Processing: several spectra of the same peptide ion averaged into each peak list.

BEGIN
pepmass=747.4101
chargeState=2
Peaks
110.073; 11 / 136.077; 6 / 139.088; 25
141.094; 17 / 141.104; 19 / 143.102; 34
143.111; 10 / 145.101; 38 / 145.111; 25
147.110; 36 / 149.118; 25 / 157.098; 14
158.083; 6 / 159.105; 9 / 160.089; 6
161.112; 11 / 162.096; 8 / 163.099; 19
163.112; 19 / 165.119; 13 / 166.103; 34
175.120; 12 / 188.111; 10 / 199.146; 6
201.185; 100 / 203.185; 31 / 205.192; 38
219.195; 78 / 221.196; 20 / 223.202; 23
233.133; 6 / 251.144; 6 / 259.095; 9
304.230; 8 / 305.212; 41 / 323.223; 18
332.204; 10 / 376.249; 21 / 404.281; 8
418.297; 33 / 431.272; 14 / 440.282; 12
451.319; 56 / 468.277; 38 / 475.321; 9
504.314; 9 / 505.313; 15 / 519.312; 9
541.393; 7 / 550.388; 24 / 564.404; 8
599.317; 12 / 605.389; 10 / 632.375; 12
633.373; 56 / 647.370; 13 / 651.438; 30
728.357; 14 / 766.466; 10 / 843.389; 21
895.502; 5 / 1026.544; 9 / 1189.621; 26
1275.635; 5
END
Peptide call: [iTRAQ8plex]-YMEN[Deamidated]SLK[iTRAQ8plex]
Reliability: near certain
Modified residues: an iTRAQ 8-plex tag on the N-terminus, deamidation on N4 and an iTRAQ 8-plex tag on K7; Molecular formula: C52[13C]14H108N14[15N]2O20S; Calculated mass: 1492.8057 Da; From protein: FKBP-type peptidyl-prolyl cis-trans isomerase FkpA (fkpA, P45523); Organism: Escherichia coli
Fragment ions:
Y immonium	136.077
cleaved tag	305.212
a1	440.282
y1	451.319
b1	468.277
y2	564.404
b2	599.317
y3	651.438
b3	728.357
y4	766.466
b4	843.389
y5	895.502
y6	1026.544

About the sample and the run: organism=Escherichia coli. Which fragmentation method? HCD.